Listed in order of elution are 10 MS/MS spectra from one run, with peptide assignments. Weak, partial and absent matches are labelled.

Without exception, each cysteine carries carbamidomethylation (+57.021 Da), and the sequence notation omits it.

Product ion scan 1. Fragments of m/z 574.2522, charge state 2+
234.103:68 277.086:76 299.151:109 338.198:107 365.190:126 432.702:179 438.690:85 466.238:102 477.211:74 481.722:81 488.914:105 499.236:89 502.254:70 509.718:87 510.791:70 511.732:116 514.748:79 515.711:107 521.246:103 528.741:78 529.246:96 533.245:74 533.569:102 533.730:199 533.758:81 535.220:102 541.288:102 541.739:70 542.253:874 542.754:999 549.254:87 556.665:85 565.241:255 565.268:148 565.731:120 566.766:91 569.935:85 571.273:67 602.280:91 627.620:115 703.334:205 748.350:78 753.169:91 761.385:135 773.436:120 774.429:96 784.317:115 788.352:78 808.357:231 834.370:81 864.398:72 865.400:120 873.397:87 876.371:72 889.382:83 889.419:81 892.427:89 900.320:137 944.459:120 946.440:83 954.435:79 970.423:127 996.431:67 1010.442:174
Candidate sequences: {"HGGITNMM[+15.9949]DR": "tentative", "HGGITNM[+15.9949]MDR": "tentative"}
The peaks do not settle the modification site.
Fragment assignments for the leading candidate: b3-H2O (234.103), b4 (365.190), b5 (466.238), y8++ (477.211), parent-CH4SO++ (542.253), parent-CH4SO++ isotope (542.754), parent-H2O++ (565.241), parent-NH3++ (565.731), y8-CH4SO (889.419), y9-CH4SO (946.440), y9 (1010.442)

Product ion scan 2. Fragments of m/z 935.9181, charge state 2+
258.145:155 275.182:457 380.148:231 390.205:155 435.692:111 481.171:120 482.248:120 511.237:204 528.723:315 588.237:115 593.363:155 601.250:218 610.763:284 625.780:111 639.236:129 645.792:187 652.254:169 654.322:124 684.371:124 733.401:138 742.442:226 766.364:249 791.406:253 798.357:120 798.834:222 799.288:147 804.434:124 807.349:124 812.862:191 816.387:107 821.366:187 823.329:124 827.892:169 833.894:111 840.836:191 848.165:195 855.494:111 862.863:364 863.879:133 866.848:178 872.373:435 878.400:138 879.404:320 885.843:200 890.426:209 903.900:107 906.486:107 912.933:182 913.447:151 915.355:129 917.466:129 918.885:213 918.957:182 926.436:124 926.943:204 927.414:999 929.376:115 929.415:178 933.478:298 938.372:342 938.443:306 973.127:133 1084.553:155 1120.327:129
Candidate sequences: {"DNYRPSHADYVYDQK": "good"}
Fragment assignments: y2-NH3 (258.145), b7++ (435.692), b9++ (528.723), b10-H2O++ (601.250), y6-NH3 (798.357), b13++ (798.834), y13-NH3++ (812.862), b14++ (862.863), y14++ (878.400)

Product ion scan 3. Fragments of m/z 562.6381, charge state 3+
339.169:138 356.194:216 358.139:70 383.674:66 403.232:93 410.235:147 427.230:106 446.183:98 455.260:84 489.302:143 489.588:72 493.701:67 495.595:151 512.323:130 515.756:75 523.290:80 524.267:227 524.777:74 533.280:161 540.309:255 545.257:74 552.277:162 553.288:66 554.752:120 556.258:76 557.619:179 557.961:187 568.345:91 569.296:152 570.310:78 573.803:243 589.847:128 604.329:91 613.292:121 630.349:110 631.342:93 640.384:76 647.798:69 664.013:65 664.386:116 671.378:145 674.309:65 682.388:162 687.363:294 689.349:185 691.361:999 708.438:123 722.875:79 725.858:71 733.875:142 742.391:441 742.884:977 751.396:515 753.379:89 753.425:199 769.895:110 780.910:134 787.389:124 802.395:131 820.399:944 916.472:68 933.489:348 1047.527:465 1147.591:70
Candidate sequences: {"AIQNLVNIESDDKVK": "firm"}
Fragment assignments: internal IQN (356.194), b4 (427.230), internal QNLV (455.260), y4 (489.302), y9-NH3++ (515.756), b5-NH3 (523.290), y9++ (524.267), b5 (540.309), y10++ (573.803), y5 (604.329), y11++ (630.349), y12++ (687.363), y6 (691.361), y13-H2O++ (742.391), y13-NH3++ (742.884), y13++ (751.396), b7 (753.425), y7-H2O (802.395), y7 (820.399), y8 (933.489), y9 (1047.527)

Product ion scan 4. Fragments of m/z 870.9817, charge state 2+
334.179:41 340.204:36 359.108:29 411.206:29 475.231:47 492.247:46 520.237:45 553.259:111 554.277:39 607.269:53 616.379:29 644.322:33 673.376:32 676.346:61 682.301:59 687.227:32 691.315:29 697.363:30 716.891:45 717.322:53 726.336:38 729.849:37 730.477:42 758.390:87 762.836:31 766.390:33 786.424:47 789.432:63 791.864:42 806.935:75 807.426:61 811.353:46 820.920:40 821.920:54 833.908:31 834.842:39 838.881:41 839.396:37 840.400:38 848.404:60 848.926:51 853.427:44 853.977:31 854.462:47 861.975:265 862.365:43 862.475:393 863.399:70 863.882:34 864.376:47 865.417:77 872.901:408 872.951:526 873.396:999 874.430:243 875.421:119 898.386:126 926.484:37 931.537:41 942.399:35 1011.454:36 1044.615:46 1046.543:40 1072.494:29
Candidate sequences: {"KPNTQQLSDLTIQVR": "good"}
Fragment assignments: b3 (340.204), y5 (616.379), b6 (697.363), y14++ (806.935), parent-H2O++ (861.975), parent-NH3++ (862.475), y8 (931.537), y9 (1044.615)

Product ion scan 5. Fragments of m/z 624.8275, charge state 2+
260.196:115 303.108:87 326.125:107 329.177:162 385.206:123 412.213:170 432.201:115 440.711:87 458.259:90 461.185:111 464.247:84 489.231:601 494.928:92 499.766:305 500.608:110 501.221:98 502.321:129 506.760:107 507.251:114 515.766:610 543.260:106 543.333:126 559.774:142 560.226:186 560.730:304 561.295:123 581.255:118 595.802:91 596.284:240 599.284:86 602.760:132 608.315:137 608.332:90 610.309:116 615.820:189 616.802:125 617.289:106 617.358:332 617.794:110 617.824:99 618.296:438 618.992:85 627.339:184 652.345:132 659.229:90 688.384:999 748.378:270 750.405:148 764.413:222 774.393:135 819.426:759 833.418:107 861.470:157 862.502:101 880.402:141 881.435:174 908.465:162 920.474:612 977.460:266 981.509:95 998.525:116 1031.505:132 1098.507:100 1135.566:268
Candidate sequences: {"LSQTMADELLK": "firm"}
Fragment assignments: y2 (260.196), b3 (329.177), b4-H2O (412.213), y4 (502.321), y9-H2O++ (515.766), b5-H2O (543.260), y10-NH3++ (559.774), parent-H2O++ (615.820), y5 (617.358), y6 (688.384), y7 (819.426), y8 (920.474), y9-NH3 (1031.505), y10 (1135.566)

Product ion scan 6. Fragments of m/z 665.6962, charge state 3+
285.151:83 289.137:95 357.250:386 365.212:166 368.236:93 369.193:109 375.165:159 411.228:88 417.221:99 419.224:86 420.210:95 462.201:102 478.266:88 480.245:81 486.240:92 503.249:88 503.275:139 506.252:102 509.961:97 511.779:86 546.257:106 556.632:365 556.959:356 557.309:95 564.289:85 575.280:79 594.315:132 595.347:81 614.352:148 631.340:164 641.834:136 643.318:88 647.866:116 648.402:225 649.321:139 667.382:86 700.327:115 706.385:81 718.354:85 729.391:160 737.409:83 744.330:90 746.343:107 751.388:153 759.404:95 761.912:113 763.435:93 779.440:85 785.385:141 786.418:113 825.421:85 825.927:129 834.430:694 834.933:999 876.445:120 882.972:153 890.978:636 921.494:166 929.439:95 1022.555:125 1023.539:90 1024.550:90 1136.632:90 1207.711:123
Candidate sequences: {"TILPNYSAIATSDKYPIK": "good"}
Fragment assignments: y3 (357.250), internal PNY (375.165), y7-NH3++ (417.221), internal PNYS (462.201), y9++ (511.779), y5 (648.402), b14-H2O++ (729.391), y6 (763.435), y15-NH3++ (825.927), y15++ (834.430), y15++ isotope (834.933), y16++ (890.978), y9 (1022.555)

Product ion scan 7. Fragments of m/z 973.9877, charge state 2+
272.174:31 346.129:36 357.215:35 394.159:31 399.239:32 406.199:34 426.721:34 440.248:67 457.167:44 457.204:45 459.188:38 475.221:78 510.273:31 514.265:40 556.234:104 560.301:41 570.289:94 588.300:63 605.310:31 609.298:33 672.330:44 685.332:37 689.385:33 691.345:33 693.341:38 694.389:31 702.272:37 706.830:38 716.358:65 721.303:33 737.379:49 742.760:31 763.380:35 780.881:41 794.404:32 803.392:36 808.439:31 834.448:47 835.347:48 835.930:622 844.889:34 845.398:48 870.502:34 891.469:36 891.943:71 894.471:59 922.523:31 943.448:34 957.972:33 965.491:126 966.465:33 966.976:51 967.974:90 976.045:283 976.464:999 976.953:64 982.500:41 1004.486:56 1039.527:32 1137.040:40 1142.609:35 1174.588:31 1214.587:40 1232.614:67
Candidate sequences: {"FEPTIQGHFAEGMLELK": "good"}
Fragment assignments: internal PTIQ (440.248), b4-H2O (457.204), b4 (475.221), b5-H2O (570.289), b5 (588.300), b6 (716.358), y15++ (835.930), y10 (1174.588), y11-NH3 (1214.587)

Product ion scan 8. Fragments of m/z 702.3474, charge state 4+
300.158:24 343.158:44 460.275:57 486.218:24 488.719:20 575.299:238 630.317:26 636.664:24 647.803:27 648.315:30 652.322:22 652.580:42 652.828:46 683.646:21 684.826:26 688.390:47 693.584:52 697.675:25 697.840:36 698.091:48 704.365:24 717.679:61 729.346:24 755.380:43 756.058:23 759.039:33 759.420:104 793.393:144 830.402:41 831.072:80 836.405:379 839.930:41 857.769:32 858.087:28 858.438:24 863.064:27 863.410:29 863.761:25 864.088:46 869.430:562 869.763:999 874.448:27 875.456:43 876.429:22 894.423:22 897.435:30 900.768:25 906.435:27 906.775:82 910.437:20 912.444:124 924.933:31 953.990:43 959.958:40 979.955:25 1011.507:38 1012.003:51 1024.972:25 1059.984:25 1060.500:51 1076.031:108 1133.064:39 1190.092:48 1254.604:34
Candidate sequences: {"AEVENIEDIDKREDIYDAIDALEK": "firm"}
Fragment assignments: b3 (300.158), internal VEN (343.158), y4 (460.275), internal ENIE (486.218), y5 (575.299), y22++++ (652.322), y6 (688.390), y12++ (697.840), parent-NH3++++ (698.091), y18+++ (717.679), y19+++ (755.380), y7 (759.420), y20+++ (793.393), y21+++ (836.405), y14++ (839.930), y22+++ (869.430), y22+++ isotope (869.763), y8 (874.448), b15-H2O++ (876.429), y15++ (897.435), y23+++ (912.444), y16++ (953.990), y17++ (1011.507), y17++ isotope (1012.003), b18++ (1059.984), y18++ (1076.031)

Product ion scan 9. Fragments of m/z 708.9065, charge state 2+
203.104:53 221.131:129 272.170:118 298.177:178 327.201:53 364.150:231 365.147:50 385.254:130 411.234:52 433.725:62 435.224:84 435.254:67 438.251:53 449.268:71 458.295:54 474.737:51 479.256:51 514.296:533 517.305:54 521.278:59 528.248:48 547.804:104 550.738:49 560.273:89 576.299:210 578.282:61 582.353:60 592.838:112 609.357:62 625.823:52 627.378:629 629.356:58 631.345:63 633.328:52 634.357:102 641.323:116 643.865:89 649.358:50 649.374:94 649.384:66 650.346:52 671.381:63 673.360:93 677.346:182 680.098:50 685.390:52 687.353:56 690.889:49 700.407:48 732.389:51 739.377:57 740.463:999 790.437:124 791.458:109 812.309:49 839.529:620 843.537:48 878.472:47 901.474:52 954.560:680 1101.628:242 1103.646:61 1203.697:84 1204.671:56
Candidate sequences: {"LTTFDVLIEIPR": "firm"}
Fragment assignments: y2 (272.170), b3-H2O (298.177), internal TFD (364.150), y3 (385.254), y4 (514.296), b5-H2O (560.273), b5 (578.282), y10-H2O++ (592.838), y5 (627.378), b6 (677.346), y6 (740.463), b7 (790.437), y7 (839.529), y8 (954.560), y9 (1101.628)

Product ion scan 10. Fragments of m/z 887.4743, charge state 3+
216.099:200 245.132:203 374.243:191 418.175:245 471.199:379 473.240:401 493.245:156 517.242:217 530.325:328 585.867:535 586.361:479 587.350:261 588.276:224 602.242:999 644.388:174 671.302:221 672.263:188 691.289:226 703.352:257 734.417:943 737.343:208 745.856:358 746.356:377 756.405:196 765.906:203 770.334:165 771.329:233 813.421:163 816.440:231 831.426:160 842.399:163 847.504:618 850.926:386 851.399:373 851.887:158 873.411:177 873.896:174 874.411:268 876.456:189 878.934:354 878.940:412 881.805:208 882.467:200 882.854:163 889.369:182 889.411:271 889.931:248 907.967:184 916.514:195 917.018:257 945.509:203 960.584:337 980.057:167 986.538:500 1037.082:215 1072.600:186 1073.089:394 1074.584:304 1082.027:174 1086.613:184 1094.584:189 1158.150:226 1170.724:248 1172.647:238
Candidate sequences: {"SAGMAVANKPGGTSFNPLLIFGGVGLGK": "good"}
Fragment assignments: b3 (216.099), y4 (374.243), b5 (418.175), b6 (517.242), y6 (530.325), y12++ (585.867), y7 (587.350), b7 (588.276), y8 (734.417), b16-NH3++ (737.343), b16++ (745.856), b16++ isotope (746.356), b18-NH3++ (842.399), y9 (847.504), b18++ (850.926), parent-NH3+++ (881.805), y10 (960.584), y20++ (980.057), y21++ (1037.082), y22++ (1072.600), b23++ (1094.584), y12 (1170.724)

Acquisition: Sampled organism(s): Flavobacterium sp. F52. Experimental condition: material: whole cells; medium: minimal A medium with glucose. The enzyme used for digestion was trypsin. MS used: Orbitrap Fusion.